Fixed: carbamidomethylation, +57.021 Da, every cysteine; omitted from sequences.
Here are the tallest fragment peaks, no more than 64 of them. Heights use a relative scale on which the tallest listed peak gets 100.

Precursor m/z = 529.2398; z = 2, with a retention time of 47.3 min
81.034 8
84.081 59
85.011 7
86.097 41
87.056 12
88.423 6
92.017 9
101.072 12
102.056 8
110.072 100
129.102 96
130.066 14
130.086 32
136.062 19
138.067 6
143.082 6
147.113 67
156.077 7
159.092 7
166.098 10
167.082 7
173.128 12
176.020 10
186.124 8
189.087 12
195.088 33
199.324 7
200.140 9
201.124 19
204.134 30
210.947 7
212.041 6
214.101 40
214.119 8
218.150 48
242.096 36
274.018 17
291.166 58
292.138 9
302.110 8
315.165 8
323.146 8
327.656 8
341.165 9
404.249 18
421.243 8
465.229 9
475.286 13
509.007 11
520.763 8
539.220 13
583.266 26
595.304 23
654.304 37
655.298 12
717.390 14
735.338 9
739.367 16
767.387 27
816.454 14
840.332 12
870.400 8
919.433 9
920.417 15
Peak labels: immonium K-NH3 at 84.08, immonium Q at 101.07, immonium E at 102.06, immonium H at 110.07, y1-H2O at 129.10, y1-NH3 at 130.09, y1 at 147.11, immonium W at 159.09, b2 at 195.09, y2-H2O at 200.14, y2-NH3 at 201.12, y2 at 218.15, y3-H2O at 315.17, b3 at 323.15, b5 at 539.22, y6 at 735.34, b7 at 840.33, y8 at 920.42
Likeliest peptide: HGQSEWN[Deamidated]AK (firm, 98%)
Modified residues: deamidation on N7; Error: +2.4 ppm; Matched intensity: 45%; Cleavages seen: 6 of 8; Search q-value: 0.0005; Species: Staphylococcus aureus; Observed mass: 1056.465 Da; Residues the ladder does not order: S4-E5, W6-N7

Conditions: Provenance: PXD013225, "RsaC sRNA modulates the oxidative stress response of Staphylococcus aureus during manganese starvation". Biological source: Staphylococcus aureus. Recorded for this sample: material: cytoplasmic proteins; method: label-free nanoLC-MS/MS. Enzymatic digestion was performed using trypsin.